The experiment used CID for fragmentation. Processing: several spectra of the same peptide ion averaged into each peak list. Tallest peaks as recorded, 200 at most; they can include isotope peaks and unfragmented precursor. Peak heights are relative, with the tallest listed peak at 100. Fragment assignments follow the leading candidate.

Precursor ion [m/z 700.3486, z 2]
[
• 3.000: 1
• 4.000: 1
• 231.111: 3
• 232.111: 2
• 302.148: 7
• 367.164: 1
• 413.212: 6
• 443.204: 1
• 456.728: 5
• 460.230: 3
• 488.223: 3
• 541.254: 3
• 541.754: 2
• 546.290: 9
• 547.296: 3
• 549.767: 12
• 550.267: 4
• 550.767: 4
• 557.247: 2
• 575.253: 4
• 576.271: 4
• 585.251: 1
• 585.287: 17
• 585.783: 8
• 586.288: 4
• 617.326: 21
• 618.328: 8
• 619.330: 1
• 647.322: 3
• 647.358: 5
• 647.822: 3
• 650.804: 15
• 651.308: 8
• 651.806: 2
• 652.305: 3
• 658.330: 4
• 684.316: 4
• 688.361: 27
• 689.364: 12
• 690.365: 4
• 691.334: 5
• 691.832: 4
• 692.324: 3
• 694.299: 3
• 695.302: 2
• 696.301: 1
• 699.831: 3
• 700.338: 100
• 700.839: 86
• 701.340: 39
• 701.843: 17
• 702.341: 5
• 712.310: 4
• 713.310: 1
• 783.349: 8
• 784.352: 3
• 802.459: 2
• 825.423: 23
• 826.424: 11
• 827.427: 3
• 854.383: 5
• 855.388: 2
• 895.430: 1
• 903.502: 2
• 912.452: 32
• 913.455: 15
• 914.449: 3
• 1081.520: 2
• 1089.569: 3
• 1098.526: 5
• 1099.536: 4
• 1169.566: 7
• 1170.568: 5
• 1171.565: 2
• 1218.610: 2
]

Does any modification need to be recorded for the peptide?
Modifications to report: none.

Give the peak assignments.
[(700.338, "precursor²⁺"), (700.839, "precursor²⁺ M+1"), (701.340, "precursor²⁺ M+2"), (912.452, "y9"), (688.361, "y7"), (825.423, "y8"), (617.326, "y6"), (585.287, "y11²⁺"), (701.843, "precursor²⁺ M+3"), (913.455, "y9 M+1"), (650.804, "y12²⁺"), (549.767, "y10²⁺"), (689.364, "y7 M+1"), (826.424, "y8 M+1"), (546.290, "y5"), (585.783, "y11²⁺ M+1"), (618.328, "y6 M+1"), (783.349, "b7"), (651.308, "y12²⁺ M+1"), (1169.566, "y11"), (302.148, "b3"), (413.212, "y8²⁺"), (456.728, "y9²⁺"), (691.334, "precursor-H2O²⁺"), (1098.526, "y10"), (854.383, "b8"), (1170.568, "y11 M+1"), (550.267, "y10²⁺ M+1"), (691.832, "precursor-H2O²⁺ M+1"), (575.253, "b5"), (712.310, "b6"), (684.316, "a6"), (576.271, "y11-H2O²⁺"), (586.288, "y11²⁺ M+2"), (550.767, "y10²⁺ M+2"), (1099.536, "y10 M+1"), (690.365, "y7 M+2"), (541.254, "y10-NH3²⁺"), (692.324, "precursor-H2O²⁺ M+2"), (231.111, "b2"), (694.299, "b6-H2O"), (547.296, "y5 M+1"), (652.305, "y12²⁺ M+3"), (827.427, "y8 M+2"), (488.223, "b4"), (914.449, "y9 M+2"), (460.230, "a4"), (784.352, "b7 M+1"), (651.806, "y12²⁺ M+2"), (1171.565, "y11 M+2"), (855.388, "b8 M+1"), (557.247, "b5-H2O"), (541.754, "y10-NH3²⁺ M+1"), (695.302, "b6-H2O M+1"), (696.301, "b6-H2O M+2"), (619.330, "y6 M+2"), (367.164, "internal-SHAA"), (713.310, "b6 M+1"), (895.430, "y9-NH3")]

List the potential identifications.
VMAWSHAAGSNLR (prob. 99%)